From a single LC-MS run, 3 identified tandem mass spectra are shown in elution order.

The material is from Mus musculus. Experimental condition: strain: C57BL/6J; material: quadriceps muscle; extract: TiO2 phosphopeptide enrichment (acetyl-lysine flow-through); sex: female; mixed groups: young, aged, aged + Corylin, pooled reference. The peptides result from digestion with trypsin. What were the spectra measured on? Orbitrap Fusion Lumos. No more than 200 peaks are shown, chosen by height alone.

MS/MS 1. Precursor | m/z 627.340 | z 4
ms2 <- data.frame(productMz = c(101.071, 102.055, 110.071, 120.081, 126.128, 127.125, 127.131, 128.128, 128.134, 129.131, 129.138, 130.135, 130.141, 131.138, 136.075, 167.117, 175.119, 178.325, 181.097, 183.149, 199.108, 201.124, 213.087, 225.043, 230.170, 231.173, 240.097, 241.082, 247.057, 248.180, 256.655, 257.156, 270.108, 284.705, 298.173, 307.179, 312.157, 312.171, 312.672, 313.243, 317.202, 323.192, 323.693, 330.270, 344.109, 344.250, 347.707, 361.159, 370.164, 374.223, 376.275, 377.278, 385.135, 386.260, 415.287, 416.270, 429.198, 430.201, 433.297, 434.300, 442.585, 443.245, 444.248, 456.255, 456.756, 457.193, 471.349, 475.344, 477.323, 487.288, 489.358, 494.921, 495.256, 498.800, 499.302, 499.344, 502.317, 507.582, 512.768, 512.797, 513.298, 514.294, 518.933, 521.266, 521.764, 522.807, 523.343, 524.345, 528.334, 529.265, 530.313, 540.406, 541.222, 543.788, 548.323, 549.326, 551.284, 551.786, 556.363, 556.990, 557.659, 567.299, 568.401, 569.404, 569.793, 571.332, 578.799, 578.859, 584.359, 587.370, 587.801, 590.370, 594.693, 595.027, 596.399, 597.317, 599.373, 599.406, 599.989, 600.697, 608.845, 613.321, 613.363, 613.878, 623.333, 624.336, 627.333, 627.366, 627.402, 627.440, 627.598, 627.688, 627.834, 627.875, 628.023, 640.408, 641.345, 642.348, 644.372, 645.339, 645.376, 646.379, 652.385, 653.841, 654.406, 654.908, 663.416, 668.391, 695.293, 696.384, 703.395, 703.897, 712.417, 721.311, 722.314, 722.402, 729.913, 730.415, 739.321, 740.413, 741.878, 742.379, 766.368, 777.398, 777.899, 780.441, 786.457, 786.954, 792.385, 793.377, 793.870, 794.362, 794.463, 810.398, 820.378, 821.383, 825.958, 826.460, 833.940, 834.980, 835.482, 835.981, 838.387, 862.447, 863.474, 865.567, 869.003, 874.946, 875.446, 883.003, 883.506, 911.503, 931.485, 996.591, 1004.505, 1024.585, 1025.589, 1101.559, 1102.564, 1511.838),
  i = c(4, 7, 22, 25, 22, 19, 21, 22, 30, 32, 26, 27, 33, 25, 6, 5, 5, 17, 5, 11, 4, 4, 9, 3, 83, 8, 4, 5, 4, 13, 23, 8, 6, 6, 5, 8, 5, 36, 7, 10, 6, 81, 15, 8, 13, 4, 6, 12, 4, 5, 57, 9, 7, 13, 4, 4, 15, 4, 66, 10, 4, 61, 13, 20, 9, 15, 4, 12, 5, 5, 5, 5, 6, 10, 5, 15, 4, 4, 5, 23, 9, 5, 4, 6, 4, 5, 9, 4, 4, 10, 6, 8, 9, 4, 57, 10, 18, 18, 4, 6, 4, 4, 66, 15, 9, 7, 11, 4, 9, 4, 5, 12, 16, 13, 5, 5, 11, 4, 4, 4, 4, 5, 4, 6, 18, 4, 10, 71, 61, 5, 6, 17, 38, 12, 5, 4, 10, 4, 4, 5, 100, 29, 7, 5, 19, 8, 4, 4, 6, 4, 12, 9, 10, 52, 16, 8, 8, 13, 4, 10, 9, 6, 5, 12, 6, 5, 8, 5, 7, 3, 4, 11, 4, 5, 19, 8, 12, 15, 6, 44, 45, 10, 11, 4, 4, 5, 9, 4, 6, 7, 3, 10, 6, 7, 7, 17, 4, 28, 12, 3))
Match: (tmt)-SGS(ph)PTVPIK(tmt)PPC(mmts)IPN(deam)GK(tmt), 0.90
Calculated mass: 2505.3345 Da | Neutral mass: 2505.331 Da | Order not fixed by the main ion series: P4-T5, P11-C12
Peak labels: 126.128 = tag reporter, 127.125 = tag reporter, 127.131 = tag reporter, 128.128 = tag reporter, 128.134 = tag reporter, 129.131 = tag reporter, 129.138 = tag reporter, 130.135 = tag reporter, 130.141 = tag reporter, 131.138 = tag reporter, 181.097 = int PT-18, 199.108 = int PT, 201.124 = int TV, 213.087 = int PN(deam), 230.170 = tag ion, 231.173 = tag ion M+1, 247.057 = int PC(mmts), 270.108 = int PN(deam)G, 298.173 = int PTV, 317.202 = b1, 323.192 = y4^2+, 323.693 = y4^2+ M+1, 344.109 = int PPC(mmts), 374.223 = b2, 376.275 = y1, 377.278 = y1 M+1, 415.287 = y2-18, 416.270 = y2-17, 433.297 = y2, 434.300 = y2 M+1, 443.245 = b3-98, 444.248 = b3-98 M+1, 457.193 = int PPC(mmts)I, 471.349 = int IK(tmt), 530.313 = y3-18, 541.222 = b3, 548.323 = y3, 549.326 = y3 M+1, 551.284 = y8^2+, 551.786 = y8^2+ M+1, 556.990 = y11^3+, 568.401 = int PIK(tmt), 569.404 = int PIK(tmt) M+1, 627.366 = y4-18, 641.345 = b5-98, 642.348 = b5-98 M+1, 645.376 = y4, 646.379 = y4 M+1, 654.406 = b9-98^2+, 654.908 = b9-98^2+ M+1, 703.395 = b9^2+, 703.897 = b9^2+ M+1, 721.311 = b5-18, 722.314 = b5-18 M+1, 729.913 = y9^2+, 730.415 = y9^2+ M+1, 739.321 = b5, 740.413 = b6-98, 786.457 = y10^2+, 786.954 = y10^2+ M+1, 810.398 = a6, 820.378 = b6-18, 821.383 = b6-18 M+1, 825.958 = b12-98^2+, 826.460 = y11-17^2+, 834.980 = y11^2+, 835.482 = y11^2+ M+1, 835.981 = y11^2+ M+2, 838.387 = b6, 865.567 = int PTVPIK(tmt), 874.946 = b12^2+, 875.446 = b12^2+ M+1, 911.503 = int PIK(tmt)PPC(mmts), 931.485 = b13^2+, 1004.505 = y7, 1101.559 = y8, 1102.564 = y8 M+1

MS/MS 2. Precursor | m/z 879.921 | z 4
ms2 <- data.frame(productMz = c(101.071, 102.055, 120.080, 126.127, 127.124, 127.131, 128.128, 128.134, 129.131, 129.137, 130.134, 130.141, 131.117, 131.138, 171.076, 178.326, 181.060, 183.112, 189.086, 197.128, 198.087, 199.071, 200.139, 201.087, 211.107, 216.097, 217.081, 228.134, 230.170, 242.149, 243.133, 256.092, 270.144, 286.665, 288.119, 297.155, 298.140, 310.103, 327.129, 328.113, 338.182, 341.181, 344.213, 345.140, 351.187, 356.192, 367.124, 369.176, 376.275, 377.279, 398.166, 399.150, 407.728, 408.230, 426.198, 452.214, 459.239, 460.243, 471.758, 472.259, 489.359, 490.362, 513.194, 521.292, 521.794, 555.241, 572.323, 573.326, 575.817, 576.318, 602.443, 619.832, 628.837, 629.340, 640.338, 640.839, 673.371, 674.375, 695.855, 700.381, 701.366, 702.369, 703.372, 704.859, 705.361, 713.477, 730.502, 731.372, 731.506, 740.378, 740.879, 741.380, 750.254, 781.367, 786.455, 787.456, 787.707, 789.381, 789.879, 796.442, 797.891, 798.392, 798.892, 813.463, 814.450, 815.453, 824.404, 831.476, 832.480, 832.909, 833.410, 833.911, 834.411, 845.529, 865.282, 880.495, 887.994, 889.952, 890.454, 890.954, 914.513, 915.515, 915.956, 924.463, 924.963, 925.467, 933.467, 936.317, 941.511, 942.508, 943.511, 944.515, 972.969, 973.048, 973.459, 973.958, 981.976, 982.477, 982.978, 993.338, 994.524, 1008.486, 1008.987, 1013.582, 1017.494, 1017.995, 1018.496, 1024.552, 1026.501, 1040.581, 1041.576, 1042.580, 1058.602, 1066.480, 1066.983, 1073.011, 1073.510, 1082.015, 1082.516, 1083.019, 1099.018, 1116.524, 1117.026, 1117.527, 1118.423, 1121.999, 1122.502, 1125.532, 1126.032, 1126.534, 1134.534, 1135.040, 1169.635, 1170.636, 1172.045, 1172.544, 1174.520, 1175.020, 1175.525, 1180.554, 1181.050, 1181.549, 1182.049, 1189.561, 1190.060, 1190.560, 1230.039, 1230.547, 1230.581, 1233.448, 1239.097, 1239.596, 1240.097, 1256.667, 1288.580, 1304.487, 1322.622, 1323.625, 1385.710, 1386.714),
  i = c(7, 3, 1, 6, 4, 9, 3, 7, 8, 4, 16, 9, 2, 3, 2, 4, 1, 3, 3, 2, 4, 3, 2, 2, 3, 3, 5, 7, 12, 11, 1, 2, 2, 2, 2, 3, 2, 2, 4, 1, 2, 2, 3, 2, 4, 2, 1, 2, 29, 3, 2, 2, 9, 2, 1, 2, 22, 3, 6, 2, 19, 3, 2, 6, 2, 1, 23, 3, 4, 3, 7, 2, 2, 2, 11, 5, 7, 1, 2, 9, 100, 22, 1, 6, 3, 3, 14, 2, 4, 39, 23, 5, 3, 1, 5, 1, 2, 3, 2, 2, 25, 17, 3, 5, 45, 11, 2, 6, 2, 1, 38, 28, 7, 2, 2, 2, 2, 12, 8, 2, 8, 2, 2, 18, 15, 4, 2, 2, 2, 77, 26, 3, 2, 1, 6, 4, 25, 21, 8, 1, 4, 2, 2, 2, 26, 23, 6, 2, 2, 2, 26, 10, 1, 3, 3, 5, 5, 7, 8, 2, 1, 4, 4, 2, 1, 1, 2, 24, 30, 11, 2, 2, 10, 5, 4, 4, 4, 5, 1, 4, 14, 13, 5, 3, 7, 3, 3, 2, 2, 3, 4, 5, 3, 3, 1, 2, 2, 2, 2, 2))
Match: (tmt)-NDLQ(deam)LQVQS(ph)EADSLADAEERC(mmts)DQLIK(tmt), 0.90
Calculated mass: 3515.6567 Da | Neutral mass: 3515.655 Da | Order not fixed by the main ion series: S9-E10, A11-D12
Peak labels: 101.071 = imm(Q), 102.055 = imm(E), 126.127 = tag reporter, 127.124 = tag reporter, 127.131 = tag reporter, 128.128 = tag reporter, 128.134 = tag reporter, 129.131 = tag reporter, 129.137 = tag reporter, 130.134 = tag reporter, 130.141 = tag reporter, 131.138 = tag reporter, 200.139 = int QV-28, 201.087 = int EA, 228.134 = int QV, 230.170 = tag ion, 242.149 = int LQ, 243.133 = int LQ(deam), 344.213 = b1, 356.192 = int QVQ, 376.275 = y1, 377.279 = y1 M+1, 459.239 = b2, 460.243 = b2 M+1, 489.359 = y2, 490.362 = y2 M+1, 572.323 = b3, 573.326 = b3 M+1, 575.817 = y7^2+, 576.318 = y7^2+ M+1, 602.443 = y3, 640.338 = y8^2+, 640.839 = y8^2+ M+1, 673.371 = a4, 674.375 = a4 M+1, 695.855 = y9-18^2+, 701.366 = b4, 702.369 = b4 M+1, 703.372 = b4 M+2, 704.859 = y9^2+, 705.361 = y9^2+ M+1, 713.477 = y4-17, 730.502 = y4, 731.372 = y10-18^2+, 731.506 = y4 M+1, 740.378 = y10^2+, 740.879 = y10^2+ M+1, 741.380 = y10^2+ M+2, 786.455 = a5, 787.456 = a5 M+1, 789.381 = y11-17^2+, 789.879 = y11-17^2+ M+1, 796.442 = b5-18, 797.891 = y11^2+, 798.392 = y11^2+ M+1, 798.892 = y11^2+ M+2, 814.450 = b5, 815.453 = b5 M+1, 824.404 = y12-18^2+, 833.410 = y12^2+, 833.911 = y12^2+ M+1, 834.411 = y12^2+ M+2, 845.529 = y5, 889.952 = y13^2+, 890.454 = y13^2+ M+1, 890.954 = y13^2+ M+2, 914.513 = a6, 915.515 = a6 M+1, 924.463 = y14-18^2+, 924.963 = y14-18^2+ M+1, 925.467 = y14-18^2+ M+2, 933.467 = y14^2+, 942.508 = b6, 943.511 = b6 M+1, 944.515 = b6 M+2, 981.976 = y15-18^2+, 982.477 = y15-18^2+ M+1, 982.978 = y15-18^2+ M+2, 994.524 = y6, 1013.582 = a7, 1017.494 = y16-18^2+, 1017.995 = y16-18^2+ M+1, 1018.496 = y16-18^2+ M+2, 1024.552 = b7-17, 1026.501 = y16^2+, 1041.576 = b7, 1042.580 = b7 M+1, 1082.015 = y17-18^2+, 1082.516 = y17-18^2+ M+1, 1083.019 = y17-18^2+ M+2, 1125.532 = y18-98^2+, 1126.032 = y18-98^2+ M+1, 1126.534 = y18-98^2+ M+2, 1169.635 = b8, 1170.636 = b8 M+1, 1174.520 = y18^2+, 1175.020 = y18^2+ M+1, 1175.525 = y18^2+ M+2, 1189.561 = y19-98^2+, 1190.060 = y19-98^2+ M+1, 1190.560 = y19-98^2+ M+2, 1230.039 = y19-17^2+, 1230.547 = y19-17^2+ M+1, 1239.097 = y20-98^2+, 1239.596 = y20-98^2+ M+1, 1240.097 = y20-98^2+ M+2

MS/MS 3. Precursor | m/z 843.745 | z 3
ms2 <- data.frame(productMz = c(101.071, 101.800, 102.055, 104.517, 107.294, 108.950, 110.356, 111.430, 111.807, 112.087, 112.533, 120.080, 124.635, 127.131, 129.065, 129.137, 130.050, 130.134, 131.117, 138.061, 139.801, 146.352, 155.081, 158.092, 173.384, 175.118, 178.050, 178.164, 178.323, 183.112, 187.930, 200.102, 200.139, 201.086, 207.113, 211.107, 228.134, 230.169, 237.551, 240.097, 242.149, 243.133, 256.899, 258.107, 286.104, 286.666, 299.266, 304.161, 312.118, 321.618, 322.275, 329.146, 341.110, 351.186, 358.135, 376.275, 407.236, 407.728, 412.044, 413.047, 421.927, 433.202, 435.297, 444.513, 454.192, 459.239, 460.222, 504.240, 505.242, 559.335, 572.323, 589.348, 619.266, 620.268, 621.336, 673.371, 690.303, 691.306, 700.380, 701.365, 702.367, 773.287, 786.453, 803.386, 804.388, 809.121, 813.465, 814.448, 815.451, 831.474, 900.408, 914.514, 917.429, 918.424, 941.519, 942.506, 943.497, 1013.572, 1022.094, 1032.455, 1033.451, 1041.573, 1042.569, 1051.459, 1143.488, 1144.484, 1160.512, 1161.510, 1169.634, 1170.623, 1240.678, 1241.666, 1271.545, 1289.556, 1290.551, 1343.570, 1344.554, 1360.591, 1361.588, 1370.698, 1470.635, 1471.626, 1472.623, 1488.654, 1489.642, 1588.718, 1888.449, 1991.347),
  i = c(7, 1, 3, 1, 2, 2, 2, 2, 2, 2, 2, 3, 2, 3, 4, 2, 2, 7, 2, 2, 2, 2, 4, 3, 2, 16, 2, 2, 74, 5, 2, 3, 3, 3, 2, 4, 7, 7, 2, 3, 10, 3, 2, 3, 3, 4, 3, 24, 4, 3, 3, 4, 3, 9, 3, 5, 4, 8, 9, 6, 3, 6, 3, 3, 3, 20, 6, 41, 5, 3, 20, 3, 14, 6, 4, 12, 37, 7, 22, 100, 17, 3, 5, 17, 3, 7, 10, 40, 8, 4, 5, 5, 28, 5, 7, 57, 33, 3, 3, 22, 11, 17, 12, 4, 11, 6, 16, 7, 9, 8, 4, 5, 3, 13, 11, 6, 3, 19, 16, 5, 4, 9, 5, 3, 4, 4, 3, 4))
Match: (tmt)-NDLQ(deam)LQVQAEQDNLADAEER, 0.98
Calculated mass: 2528.2193 Da | Neutral mass: 2528.213 Da | Order not fixed by the main ion series: N1-D2
Peak labels: 101.071 = imm(Q), 102.055 = imm(E), 112.087 = imm(R-17), 127.131 = tag reporter, 129.137 = tag reporter, 130.134 = tag reporter, 158.092 = y1-17, 175.118 = y1, 200.102 = int QA, 200.139 = int QV-28, 201.086 = int AE, 228.134 = int QV, 230.169 = tag ion, 240.097 = int EQ-18, 242.149 = int LQ, 243.133 = int LQ(deam), 258.107 = int EQ, 304.161 = y2, 329.146 = int QAE, 358.135 = int QDN, 433.202 = y3, 459.239 = b2, 504.240 = y4, 505.242 = y4 M+1, 572.323 = b3, 619.266 = y5, 620.268 = y5 M+1, 673.371 = a4, 690.303 = y6, 691.306 = y6 M+1, 701.365 = b4, 702.367 = b4 M+1, 786.453 = a5, 803.386 = y7, 804.388 = y7 M+1, 814.448 = b5, 815.451 = b5 M+1, 900.408 = y8-17, 914.514 = a6, 917.429 = y8, 918.424 = y8 M+1, 942.506 = b6, 1032.455 = y9, 1033.451 = y9 M+1, 1041.573 = b7, 1042.569 = b7 M+1, 1143.488 = y10-17, 1144.484 = y10-17 M+1, 1160.512 = y10, 1161.510 = y10 M+1, 1169.634 = b8, 1240.678 = b9, 1271.545 = y11-18, 1289.556 = y11, 1290.551 = y11 M+1, 1343.570 = y12-17, 1360.591 = y12, 1361.588 = y12 M+1, 1470.635 = y13-18, 1471.626 = y13-17, 1472.623 = y13-17 M+1, 1488.654 = y13